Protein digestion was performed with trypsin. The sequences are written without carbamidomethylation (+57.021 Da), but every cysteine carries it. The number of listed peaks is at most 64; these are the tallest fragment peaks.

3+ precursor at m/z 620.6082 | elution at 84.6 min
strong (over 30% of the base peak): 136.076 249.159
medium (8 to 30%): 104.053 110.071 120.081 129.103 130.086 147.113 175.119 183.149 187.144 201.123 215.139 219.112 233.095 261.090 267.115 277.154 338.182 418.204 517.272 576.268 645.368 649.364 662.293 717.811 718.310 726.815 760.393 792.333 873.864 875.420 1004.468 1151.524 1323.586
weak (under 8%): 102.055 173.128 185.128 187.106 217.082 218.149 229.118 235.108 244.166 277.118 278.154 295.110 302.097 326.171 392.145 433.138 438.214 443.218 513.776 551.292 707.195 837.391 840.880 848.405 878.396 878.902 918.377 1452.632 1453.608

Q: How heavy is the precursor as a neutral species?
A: (m/z − 1.00728) × 3 = 1858.803 Da.

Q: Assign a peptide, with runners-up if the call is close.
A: LYMEGDFEDDKVNER, 0.99

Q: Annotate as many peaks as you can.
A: y1 175.119; y3 418.204; y4 517.272; y5 645.368; y6 760.393; y7 875.420; y7^2+ 438.214; y8 1004.468; y9 1151.524; y9^2+ 576.268; y11 1323.586; y11^2+ 662.293; y12 1452.632; y12^2+ 726.815; y13^2+ 792.333; y14^2+ 873.864; b2 277.154; y12-H2O^2+ 717.811; a2 249.159; int(ME-CO) 233.095; int(ME) 261.090; int(YM-CO) 267.115; int(FE) 277.118; int(YM) 295.110; int(EGD) 302.097; int(DFE) 392.145; int(MEGD) 433.138; imm E 102.055; imm M 104.053; imm F 120.081; imm Y 136.076; y12-H2O^2+ iso1 718.310

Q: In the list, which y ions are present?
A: y1, y3, y4, y5, y6, y7, y8, y9, y11, y12, y13 and y14.